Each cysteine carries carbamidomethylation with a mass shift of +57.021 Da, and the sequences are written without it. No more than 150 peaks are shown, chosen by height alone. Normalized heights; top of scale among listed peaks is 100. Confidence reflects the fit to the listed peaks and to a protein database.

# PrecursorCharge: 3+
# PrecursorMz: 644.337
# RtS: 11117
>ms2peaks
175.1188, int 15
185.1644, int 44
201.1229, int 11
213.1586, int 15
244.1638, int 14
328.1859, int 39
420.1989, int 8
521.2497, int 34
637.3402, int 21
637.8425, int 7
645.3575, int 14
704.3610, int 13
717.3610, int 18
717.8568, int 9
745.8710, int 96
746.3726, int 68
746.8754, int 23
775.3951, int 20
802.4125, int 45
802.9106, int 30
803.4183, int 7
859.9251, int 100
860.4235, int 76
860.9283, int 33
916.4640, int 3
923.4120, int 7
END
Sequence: VLDLGCGSGELLASLRDR - strong
Chemical formula: C80H139N25O28S; Calculated mass: 1929.9942 Da; Cleavages seen: 7 of 17; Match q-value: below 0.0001; Protein: Methionine biosynthesis protein MetW (metW, Q88CT2); Position in protein: 24-41; Precursor neutral mass: 1929.989 Da
Annotation: 175.1188: y(1) | 185.1644: a(2) | 201.1229: internal SL | 213.1586: b(2) | 328.1859: b(3) | 637.3402: y(12)++ | 637.8425: y(12)++ 13C | 717.3610: y(13)++ | 717.8568: y(13)++ 13C | 745.8710: y(14)++ | 746.3726: y(14)++ 13C | 746.8754: y(14)++ 13C2 | 802.4125: y(15)++ | 802.9106: y(15)++ 13C | 803.4183: y(15)++ 13C2 | 859.9251: y(16)++ | 860.4235: y(16)++ 13C | 860.9283: y(16)++ 13C2 | 916.4640: y(17)++

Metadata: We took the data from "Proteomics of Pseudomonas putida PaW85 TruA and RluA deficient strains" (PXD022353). Sample species: Pseudomonas putida KT2440. Cleavage enzyme: trypsin. Note that the instrument was LTQ Orbitrap XL.